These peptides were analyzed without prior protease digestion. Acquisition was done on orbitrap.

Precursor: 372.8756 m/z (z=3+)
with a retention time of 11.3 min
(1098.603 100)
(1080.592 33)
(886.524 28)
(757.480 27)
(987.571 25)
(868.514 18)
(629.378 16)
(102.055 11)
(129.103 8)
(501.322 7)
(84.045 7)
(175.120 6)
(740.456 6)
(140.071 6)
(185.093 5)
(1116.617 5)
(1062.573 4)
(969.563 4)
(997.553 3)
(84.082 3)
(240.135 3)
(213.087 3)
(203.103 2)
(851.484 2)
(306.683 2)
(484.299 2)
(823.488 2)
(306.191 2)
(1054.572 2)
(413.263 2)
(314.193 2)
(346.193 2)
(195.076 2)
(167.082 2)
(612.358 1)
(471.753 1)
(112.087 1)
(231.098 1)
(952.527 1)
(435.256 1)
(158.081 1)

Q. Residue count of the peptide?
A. It has 9 residues.

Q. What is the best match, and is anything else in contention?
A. ETEKQAVRR
ID confidence: 0.99

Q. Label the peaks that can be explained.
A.
84.045  Imm-E-H2O
84.082  Imm-K-NH3
102.055  a1
112.087  Imm-R-NH3
175.120  y1
203.103  a2
213.087  b2-H2O
231.098  b2
306.683  y5-NH3++
314.193  y2-NH3
413.263  y3-NH3
435.256  y7-NH3++
471.753  b8++
484.299  y4-NH3
501.322  y4
612.358  y5-NH3
629.378  y5
740.456  y6-NH3
757.480  y6
868.514  y7-H2O
886.524  y7
969.563  y8-H2O
987.571  y8
1116.617  precursor

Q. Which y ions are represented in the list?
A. y1, y4, y5, y6, y7 and y8.

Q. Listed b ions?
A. b2 and b8.

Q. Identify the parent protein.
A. Protein MTSS 2 (MTSS2, Q765P7), residues 180 to 188.